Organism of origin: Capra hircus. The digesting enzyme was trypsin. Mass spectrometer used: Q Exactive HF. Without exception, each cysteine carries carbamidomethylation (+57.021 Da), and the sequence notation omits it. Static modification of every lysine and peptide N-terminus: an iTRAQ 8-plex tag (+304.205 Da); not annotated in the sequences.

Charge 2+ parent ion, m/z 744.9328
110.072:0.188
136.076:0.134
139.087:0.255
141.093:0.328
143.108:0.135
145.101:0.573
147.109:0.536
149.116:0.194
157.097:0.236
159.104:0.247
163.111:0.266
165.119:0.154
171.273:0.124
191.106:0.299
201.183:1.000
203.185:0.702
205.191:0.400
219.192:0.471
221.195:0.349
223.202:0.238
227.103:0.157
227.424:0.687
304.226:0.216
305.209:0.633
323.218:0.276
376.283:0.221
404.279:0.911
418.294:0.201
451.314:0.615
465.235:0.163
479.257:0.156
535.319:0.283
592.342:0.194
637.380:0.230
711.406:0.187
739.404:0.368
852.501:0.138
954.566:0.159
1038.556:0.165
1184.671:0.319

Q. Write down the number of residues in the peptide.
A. Peptide length = 8 residues.

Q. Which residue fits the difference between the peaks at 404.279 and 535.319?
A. The peaks are 131.040 apart, matching methionine (M) with residue mass 131.040.

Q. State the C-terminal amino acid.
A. Lysine, K.

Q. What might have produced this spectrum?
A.
* VMGFLADK, very high

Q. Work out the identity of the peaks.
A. b1 (404.279), cleaved tag (305.209), y1 (451.314), b4 (739.404), b2 (535.319), y3 (637.380), a1 (376.283), b3 (592.342), b7 (1038.556), y6 (954.566), b5 (852.501)

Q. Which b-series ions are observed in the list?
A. b1, b2, b3, b4, b5 and b7.

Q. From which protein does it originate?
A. Cleavage and polyadenylation specificity factor subunit 3 (CPSF3, A0A452EJ68), residues 466 to 473.

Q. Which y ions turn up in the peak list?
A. y1, y3 and y6.

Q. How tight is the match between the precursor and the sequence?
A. Computed m/z 744.9388, giving -8.1 ppm error.